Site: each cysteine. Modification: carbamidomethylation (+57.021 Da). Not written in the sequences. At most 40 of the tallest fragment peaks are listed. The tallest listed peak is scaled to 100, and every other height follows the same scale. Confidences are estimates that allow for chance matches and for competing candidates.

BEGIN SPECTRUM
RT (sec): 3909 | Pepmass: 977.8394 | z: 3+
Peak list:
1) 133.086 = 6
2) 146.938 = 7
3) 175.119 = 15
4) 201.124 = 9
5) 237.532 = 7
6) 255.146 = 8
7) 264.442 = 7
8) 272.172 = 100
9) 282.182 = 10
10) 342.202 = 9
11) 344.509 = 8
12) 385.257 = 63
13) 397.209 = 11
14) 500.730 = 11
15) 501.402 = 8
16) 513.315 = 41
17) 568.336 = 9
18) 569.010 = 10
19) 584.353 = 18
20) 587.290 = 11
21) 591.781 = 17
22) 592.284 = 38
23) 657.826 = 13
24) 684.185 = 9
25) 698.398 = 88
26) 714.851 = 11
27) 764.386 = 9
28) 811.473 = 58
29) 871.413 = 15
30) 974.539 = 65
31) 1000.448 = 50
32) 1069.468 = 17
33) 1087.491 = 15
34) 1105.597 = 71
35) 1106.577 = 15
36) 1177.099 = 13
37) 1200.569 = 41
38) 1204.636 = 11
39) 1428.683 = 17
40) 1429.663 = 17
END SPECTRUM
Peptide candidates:
1. [Gln->pyro-Glu]-QVDQGRGFESILDVLSVMYINAQLPR - very strong, 99%
Mods: cyclisation to pyroglutamate on the N-terminus | Molecular formula: C130H207N35O40S | Monoisotopic mass: 2930.4960 Da | Precursor error: +0.1 ppm | Protein match: MTOR-associated protein MEAK7 (MEAK7, Q6P9B6) | Order not fixed by the main ion series: Q1-F8, L12-D13, L15-S16
Explained peaks: 175.119 -> y1 +R | 272.172 -> y2 +P | 385.257 -> y3 +L | 513.315 -> y4 +Q | 584.353 -> y5 +A | 698.398 -> y6 +N | 811.473 -> y7 +I | 974.539 -> y8 +Y | 1105.597 -> y9 +M | 1204.636 -> y10 +V | 871.413 -> b8 | 1000.448 -> b9 +E | 500.730 -> b9++ | 1087.491 -> b10 +S | 1200.569 -> b11 +I | 1428.683 -> b13 +LD | 714.851 -> b13++ | 764.386 -> b14++ +V | 255.146 -> y2-NH3 | 1069.468 -> b10-H2O | 591.781 -> b11-H2O++ | 592.284 -> b11-NH3++ | 201.124 -> int. SI | 342.202 -> int. ILD

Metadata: Species of origin: Homo sapiens. The sample was digested using trypsin. Fragmentation used: HCD.